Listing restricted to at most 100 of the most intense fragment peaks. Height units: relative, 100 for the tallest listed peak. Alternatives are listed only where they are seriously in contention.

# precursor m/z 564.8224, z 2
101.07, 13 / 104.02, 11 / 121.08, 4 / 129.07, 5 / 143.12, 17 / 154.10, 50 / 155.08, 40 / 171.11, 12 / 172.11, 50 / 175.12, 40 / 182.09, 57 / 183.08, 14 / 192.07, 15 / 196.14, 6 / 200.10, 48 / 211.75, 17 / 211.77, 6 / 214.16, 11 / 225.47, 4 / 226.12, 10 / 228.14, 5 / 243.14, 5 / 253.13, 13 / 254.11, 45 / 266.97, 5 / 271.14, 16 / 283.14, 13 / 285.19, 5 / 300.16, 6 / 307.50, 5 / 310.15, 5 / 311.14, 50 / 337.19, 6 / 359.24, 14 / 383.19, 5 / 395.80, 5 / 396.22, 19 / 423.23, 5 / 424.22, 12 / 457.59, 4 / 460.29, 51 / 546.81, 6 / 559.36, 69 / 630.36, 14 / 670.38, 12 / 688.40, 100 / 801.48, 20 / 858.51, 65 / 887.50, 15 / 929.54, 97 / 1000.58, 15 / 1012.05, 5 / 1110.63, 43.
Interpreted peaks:
175.12: y1+
858.51: y6+
929.54: y7+
1000.58: y8+
200.10: b2+
271.14: b3+
182.09: b2-H2O+
183.08: b2-NH3+
253.13: b3-H2O+
254.11: b3-NH3+
101.07: a1+
172.11: a2+
Sequence: QAAVRNWKR
Posterior probability: 0.95
Also possible: nothing close
Mods: none
Mass error: -0.9 ppm
Matched intensity: 40%
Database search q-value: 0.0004
Taxon: Bacillus subtilis
Stretches of unproven order: V4-K8

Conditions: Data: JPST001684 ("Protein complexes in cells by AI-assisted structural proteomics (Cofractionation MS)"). Sample organism: Bacillus subtilis subsp. subtilis str. 168. Sample conditions: strain: 168. The peptides result from digestion with trypsin. Recorded on Q Exactive.